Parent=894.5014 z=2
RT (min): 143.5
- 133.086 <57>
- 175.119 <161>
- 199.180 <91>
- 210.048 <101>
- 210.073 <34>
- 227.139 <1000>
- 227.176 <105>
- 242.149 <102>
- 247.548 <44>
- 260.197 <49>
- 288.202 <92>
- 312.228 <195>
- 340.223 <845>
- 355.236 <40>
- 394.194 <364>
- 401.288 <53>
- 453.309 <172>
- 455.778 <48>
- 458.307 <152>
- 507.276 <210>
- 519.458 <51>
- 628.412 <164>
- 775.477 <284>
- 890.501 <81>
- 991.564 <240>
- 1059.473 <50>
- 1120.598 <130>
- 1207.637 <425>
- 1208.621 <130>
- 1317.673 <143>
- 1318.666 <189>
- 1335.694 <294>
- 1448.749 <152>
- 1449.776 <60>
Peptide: (ac)-ALLLQSETDFGLGLLR (99%)
Modified residues: acetylation on the N-terminus
Formula: C81H134N20O25
Theoretical neutral mass: 1786.9829 Da
Backbone bonds with an ion: 13 of 15
Species: Caenorhabditis elegans
Measured neutral mass: 1786.988 Da
Marked peaks: 175.119 is y1+ | 199.180 is internal LL-CO | 227.139 is b2+ | 227.176 is internal LL | 242.149 is internal LQ | 288.202 is y2+ | 312.228 is a3+ | 340.223 is b3+ | 355.236 is internal LLQ | 401.288 is y3+ | 453.309 is b4+ | 458.307 is y4+ | 628.412 is y6+ | 775.477 is y7+ | 890.501 is y8+ | 991.564 is y9+ | 1120.598 is y10+ | 1207.637 is y11+ | 1317.673 is y12-H2O+ | 1318.666 is y12-NH3+ | 1335.694 is y12+ | 1448.749 is y13+

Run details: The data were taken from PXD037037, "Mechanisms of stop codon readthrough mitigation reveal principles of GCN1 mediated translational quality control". Species in the dataset: Caenorhabditis elegans and Homo sapiens. The proteins had been digested by trypsin. Run on Q Exactive HF, fragmented with HCD.